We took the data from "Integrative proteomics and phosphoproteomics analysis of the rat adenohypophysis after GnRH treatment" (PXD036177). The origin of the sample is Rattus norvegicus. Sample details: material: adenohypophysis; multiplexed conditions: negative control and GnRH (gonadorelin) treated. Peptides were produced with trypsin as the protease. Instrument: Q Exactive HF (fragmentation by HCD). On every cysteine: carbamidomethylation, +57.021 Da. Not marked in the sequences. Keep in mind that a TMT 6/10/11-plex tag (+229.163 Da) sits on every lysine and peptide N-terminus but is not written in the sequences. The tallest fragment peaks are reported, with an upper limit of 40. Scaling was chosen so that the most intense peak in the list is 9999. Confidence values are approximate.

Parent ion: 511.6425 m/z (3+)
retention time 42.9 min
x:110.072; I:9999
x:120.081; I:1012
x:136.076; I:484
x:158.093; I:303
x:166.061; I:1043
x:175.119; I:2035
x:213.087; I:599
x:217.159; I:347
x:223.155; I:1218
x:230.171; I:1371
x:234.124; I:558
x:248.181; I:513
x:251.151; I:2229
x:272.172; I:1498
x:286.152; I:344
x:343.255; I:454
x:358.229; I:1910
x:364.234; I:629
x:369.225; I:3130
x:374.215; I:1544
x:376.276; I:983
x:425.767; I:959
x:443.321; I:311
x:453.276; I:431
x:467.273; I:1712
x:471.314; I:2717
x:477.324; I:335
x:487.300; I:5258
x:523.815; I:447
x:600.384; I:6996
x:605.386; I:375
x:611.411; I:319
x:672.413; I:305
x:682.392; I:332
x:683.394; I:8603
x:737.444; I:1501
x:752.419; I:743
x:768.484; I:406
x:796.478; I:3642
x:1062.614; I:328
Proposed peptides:
  QLPDIHLLAQR [0.99]
Mods: only the fixed ones
Molecular formula: C66[13C]4H118N19[15N]O18
Calculated mass: 1531.9038 Da
Precursor mass error: +1.3 ppm
Intensity explained: 86%
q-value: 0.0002
Organism: Rattus norvegicus
Measured neutral mass: 1531.906 Da
Order not fixed by the main ion series: P3-D4, A9-Q10
Fragment matches:
x:110.072; I:9999; id:imm H
x:120.081; I:1012; id:unassigned
x:136.076; I:484; id:unassigned
x:158.093; I:303; id:y1-NH3
x:166.061; I:1043; id:unassigned
x:175.119; I:2035; id:y1
x:213.087; I:599; id:internal-PD
x:217.159; I:347; id:unassigned
x:223.155; I:1218; id:internal-IH-CO
x:230.171; I:1371; id:intact tag
x:234.124; I:558; id:unassigned
x:248.181; I:513; id:unassigned
x:251.151; I:2229; id:internal-IH
x:272.172; I:1498; id:unassigned
x:286.152; I:344; id:y2-NH3
x:343.255; I:454; id:unassigned
x:358.229; I:1910; id:b1
x:364.234; I:629; id:internal-IHL
x:369.225; I:3130; id:y6++
x:374.215; I:1544; id:y3
x:376.276; I:983; id:unassigned
x:425.767; I:959; id:y7++
x:443.321; I:311; id:a2
x:453.276; I:431; id:unassigned
x:467.273; I:1712; id:b6++
x:471.314; I:2717; id:b2
x:477.324; I:335; id:unassigned
x:487.300; I:5258; id:y4
x:523.815; I:447; id:b7++
x:600.384; I:6996; id:y5
x:605.386; I:375; id:unassigned
x:611.411; I:319; id:unassigned
x:672.413; I:305; id:unassigned
x:682.392; I:332; id:unassigned
x:683.394; I:8603; id:b4
x:737.444; I:1501; id:y6
x:752.419; I:743; id:unassigned
x:768.484; I:406; id:a5
x:796.478; I:3642; id:b5
x:1062.614; I:328; id:y9